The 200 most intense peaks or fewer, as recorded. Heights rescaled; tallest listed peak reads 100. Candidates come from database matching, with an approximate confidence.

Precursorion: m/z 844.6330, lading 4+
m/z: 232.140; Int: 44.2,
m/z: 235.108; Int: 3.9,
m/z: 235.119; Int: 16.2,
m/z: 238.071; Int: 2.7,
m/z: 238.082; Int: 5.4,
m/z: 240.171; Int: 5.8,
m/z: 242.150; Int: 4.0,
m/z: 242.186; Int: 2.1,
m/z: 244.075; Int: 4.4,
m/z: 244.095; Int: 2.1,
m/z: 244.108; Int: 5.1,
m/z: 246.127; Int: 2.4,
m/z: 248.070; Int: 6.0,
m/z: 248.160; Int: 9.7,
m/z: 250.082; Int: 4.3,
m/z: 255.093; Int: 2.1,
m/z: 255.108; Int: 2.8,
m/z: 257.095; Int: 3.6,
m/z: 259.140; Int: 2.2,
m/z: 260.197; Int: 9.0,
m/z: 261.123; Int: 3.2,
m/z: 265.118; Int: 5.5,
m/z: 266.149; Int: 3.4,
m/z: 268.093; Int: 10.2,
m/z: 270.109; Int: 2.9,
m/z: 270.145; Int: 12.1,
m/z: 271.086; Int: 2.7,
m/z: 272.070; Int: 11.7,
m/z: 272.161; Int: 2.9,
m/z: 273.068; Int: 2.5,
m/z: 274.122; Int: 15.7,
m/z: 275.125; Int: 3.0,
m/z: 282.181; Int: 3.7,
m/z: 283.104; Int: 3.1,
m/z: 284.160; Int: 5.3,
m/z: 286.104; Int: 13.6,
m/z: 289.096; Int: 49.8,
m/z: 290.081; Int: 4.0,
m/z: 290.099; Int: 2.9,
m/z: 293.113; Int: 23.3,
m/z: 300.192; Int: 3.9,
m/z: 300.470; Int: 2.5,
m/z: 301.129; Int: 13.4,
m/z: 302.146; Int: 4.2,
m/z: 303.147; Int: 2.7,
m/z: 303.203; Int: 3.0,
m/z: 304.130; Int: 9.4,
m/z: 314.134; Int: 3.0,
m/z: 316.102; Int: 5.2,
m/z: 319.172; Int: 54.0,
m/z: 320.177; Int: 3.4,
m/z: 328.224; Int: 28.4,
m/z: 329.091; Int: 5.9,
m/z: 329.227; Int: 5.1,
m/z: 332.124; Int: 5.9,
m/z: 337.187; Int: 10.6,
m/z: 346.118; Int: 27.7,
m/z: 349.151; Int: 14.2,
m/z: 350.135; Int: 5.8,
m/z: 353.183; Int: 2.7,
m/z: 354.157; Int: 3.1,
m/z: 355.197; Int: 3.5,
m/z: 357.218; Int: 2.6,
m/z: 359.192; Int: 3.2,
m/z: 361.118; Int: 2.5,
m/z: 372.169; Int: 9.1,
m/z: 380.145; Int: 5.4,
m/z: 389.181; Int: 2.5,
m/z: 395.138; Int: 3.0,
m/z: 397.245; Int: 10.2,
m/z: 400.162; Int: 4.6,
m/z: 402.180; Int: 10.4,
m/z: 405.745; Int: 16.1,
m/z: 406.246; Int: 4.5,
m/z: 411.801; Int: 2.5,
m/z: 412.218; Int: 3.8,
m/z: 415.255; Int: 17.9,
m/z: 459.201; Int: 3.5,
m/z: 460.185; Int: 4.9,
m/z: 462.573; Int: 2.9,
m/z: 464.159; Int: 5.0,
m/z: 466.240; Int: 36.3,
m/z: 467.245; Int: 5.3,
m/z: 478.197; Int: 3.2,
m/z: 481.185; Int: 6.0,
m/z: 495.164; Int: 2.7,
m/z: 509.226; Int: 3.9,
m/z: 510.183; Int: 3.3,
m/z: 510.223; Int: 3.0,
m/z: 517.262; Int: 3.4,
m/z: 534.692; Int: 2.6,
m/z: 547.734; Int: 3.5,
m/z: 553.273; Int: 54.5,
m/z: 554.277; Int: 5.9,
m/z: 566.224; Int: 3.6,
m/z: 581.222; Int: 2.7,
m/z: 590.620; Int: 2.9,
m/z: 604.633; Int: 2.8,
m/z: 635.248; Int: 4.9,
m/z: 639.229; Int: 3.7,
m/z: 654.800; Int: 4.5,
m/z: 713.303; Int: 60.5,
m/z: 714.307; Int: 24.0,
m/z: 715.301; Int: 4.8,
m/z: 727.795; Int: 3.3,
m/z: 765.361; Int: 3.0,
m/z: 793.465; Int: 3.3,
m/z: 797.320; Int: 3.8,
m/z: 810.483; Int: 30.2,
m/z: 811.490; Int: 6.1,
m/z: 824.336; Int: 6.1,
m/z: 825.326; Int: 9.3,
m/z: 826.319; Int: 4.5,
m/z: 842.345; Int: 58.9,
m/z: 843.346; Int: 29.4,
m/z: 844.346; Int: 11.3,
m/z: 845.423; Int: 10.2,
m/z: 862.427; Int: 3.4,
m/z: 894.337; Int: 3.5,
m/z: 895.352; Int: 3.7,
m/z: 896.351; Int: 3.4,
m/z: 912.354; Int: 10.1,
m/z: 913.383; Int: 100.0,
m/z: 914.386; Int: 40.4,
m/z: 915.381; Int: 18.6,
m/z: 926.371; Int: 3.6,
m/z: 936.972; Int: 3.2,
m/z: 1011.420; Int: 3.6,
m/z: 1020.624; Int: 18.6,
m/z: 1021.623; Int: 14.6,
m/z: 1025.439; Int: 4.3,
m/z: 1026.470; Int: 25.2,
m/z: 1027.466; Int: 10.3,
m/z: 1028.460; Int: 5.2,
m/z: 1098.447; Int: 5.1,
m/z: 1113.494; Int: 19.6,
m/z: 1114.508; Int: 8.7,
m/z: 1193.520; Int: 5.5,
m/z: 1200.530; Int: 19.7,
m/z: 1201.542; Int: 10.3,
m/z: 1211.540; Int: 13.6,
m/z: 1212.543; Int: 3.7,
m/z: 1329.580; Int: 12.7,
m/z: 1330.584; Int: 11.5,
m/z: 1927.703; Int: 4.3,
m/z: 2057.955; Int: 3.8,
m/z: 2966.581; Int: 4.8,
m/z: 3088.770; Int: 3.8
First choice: TILSPDTDHC[Carbamidomethyl]VSVLC[Carbamidomethyl]QGYESSLAEC[Carbamidomethyl]SFSGR (90%)
Formula: C140H219N39O52S3
Calculated mass: 3374.4853 Da
Precursor error: +5.2 ppm
Precursor neutral mass: 3374.503 Da
Fragment annotation: y8 = 913.38; y6 = 713.30; y7 = 842.35; y5 = 553.27; y3 = 319.17; C[Carbamidomethyl]Q internal = 289.10; y2 = 232.14; y8 13C = 914.39; y4 = 466.24; y7 13C = 843.35; b3 = 328.22; C[Carbamidomethyl]QG internal = 346.12; y9 = 1026.47; y6 13C = 714.31; YE internal = 293.11; y11 = 1200.53; y10 = 1113.49; b4 = 415.26; LC[Carbamidomethyl] internal = 274.12; QGY internal = 349.15; y12 = 1329.58; EC[Carbamidomethyl]-H2O internal = 272.07; y12 13C = 1330.58; y7 13C2 = 844.35; LC[Carbamidomethyl]Q internal = 402.18; y9 13C = 1027.47; y11 13C = 1201.54; b4-H2O = 397.25; y7-NH3 = 825.33; y7-H2O = 824.34; C[Carbamidomethyl]S internal = 248.07; GYE-H2O internal = 332.12; y5 13C = 554.28; GYE internal = 350.14; YE-CO internal = 265.12; YES internal = 380.15; y4 13C = 467.25; y9 13C2 = 1028.46; b3 13C = 329.23; b12-H2O^2 = 654.80; y3-NH3 = 302.15; EC[Carbamidomethyl] internal = 290.08; SF internal = 235.11; SVL internal = 300.19; SVL-H2O internal = 282.18; PDTDH internal = 566.22; LC[Carbamidomethyl]QG internal = 459.20; y3 13C = 320.18; SSLA internal = 359.19; LC[Carbamidomethyl] internal 13C = 275.13; C[Carbamidomethyl]SF internal = 395.14; PDT internal = 314.13; SLA internal = 272.16; C[Carbamidomethyl]Q internal 13C = 290.10; AEC[Carbamidomethyl] internal = 361.12; LC[Carbamidomethyl]-CO internal = 246.13

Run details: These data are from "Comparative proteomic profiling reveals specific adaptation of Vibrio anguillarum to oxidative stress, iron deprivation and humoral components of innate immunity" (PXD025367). Recorded for this sample: organism: Vibrio anguillarum. Proteins were digested with trypsin. Acquisition details: instrument Q Exactive, fragmentation HCD.